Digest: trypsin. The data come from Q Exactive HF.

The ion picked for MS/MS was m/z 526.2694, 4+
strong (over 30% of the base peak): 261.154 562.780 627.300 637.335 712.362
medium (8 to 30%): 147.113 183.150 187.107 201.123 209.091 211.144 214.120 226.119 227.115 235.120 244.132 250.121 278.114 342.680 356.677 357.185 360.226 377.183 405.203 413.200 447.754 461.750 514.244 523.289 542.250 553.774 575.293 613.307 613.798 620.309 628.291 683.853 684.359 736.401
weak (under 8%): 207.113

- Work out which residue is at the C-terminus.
  Lysine (K).

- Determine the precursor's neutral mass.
  2101.048 Da; that is (m/z − 1.00728) times 4.

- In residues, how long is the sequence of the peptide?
  Residue count: 18.

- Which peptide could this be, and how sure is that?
  SRPSFHPLSDELVNYVNK - 0.90

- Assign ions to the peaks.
  y_1 147.113, y_2 261.154, y_3 360.226, y_4 523.289, y_5 637.335, y_6 736.401, y_16^3 620.309, b_5 575.293, b_6 712.362, b_6^2 356.677, b_7^2 405.203, b_8^2 461.750, b_10^2 562.780, b_11^2 627.300, b_12^2 683.853, y_2-17 244.132, b_2-17 227.115, b_10-18^2 553.774, a_6 684.359, internal PL-28 183.150, internal LS 201.123, internal PL 211.144, internal VN 214.120, internal HP 235.120, internal NY-28 250.121, internal NY 278.114, internal VNY 377.183, internal PLSDE 542.250

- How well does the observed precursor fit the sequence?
  The mass error is -5.1 ppm, as the calculated m/z is 526.2721.